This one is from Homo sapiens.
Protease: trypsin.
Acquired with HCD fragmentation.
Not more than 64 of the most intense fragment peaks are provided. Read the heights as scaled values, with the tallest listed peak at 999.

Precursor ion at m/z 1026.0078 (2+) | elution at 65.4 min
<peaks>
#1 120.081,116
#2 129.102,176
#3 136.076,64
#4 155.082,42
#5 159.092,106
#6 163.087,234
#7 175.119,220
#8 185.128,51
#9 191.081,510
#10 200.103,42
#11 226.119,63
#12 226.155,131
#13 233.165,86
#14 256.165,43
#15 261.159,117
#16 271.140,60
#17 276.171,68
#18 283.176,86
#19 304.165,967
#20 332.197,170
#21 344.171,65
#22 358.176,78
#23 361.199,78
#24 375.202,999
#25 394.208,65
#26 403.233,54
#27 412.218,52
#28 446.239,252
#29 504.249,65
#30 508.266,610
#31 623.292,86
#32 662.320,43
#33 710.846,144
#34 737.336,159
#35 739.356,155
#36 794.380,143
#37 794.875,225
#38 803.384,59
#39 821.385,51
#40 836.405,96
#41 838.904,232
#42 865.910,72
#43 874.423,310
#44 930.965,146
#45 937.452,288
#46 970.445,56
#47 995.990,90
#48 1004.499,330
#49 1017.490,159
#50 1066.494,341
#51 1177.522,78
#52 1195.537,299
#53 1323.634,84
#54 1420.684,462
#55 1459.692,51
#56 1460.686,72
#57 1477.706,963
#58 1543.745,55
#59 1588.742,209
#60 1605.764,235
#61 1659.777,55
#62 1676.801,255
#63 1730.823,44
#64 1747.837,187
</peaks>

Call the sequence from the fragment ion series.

Given a precursor m/z of 1026.0078 and a charge of 2+, the neutral mass equals 2050.001 Da.

In the y series, reading runs from the C-terminus and begins at water plus a proton (19.018):
y1 175.119: +156.101 = R
y2 361.199: +186.080 = W
y3 508.266: +147.067 = F
y4 623.292: +115.026 = D
y5 737.336: +114.044 = N
y6 836.405: +99.069 = V
y7 937.452: +101.047 = T
y8 1066.494: +129.042 = E
y9 1195.537: +129.043 = E
y10 1323.634: +128.097 = K
y11 1420.684: +97.050 = P
y12 1477.706: +57.022 = G
y13 1605.764: +128.058 = Q
y14 1676.801: +71.037 = A
y15 1747.837: +71.036 = A
Mass difference, last y ion to MH+: 303.17 = maybe F + R; order not shown

b series, N-terminal end first, starting from the mass of a proton (1.007):
b1 191.081: +190.074 = F with the terminal +43.01
b2 304.165: +113.084 = L/I
b3 375.202: +71.037 = A
b4 446.239: +71.037 = A
b 1543.745: +1097.506 = an unassigned stretch
Last b -> MH+ - H2O (whole peptide): 489.25 = an unassigned stretch

Result: (+43.01)-FIAAQGPKEETVNDFWR, 2049.991 Da (calculated). The masses do not tell L from I, so that choice is not read from the ladders.

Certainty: high, 99%
Peak annotations: {"immonium F": 120.081, "internal-GP": 155.082, "immonium W": 159.092, "a1": 163.087, "y1": 175.119, "internal-IA": 185.128, "b1": 191.081, "internal-AQ": 200.103, "internal-PK": 226.155, "internal-IAA": 256.165, "internal-AAQ": 271.140, "a2": 276.171, "internal-GPK": 283.176, "b2": 304.165, "y2-NH3": 344.171, "y2": 361.199, "b3": 375.202, "internal-GPKE": 412.218, "b4": 446.239, "y3": 508.266, "y4": 623.292, "y10^2": 662.320, "y11^2": 710.846, "y5": 737.336, "y12^2": 739.356, "y13-H2O^2": 794.380, "y13-NH3^2": 794.875, "y13^2": 803.384, "y6": 836.405, "y14^2": 838.904, "y15-NH3^2": 865.910, "y15^2": 874.423, "y16^2": 930.965, "y7": 937.452, "prec-NH3^2": 1017.490, "y8": 1066.494, "y9-H2O": 1177.522, "y9": 1195.537, "y10": 1323.634, "y11": 1420.684, "y12-H2O": 1459.692, "y12-NH3": 1460.686, "y12": 1477.706, "b14": 1543.745, "y13-NH3": 1588.742, "y13": 1605.764, "y14-NH3": 1659.777, "y14": 1676.801, "y15-NH3": 1730.823, "y15": 1747.837}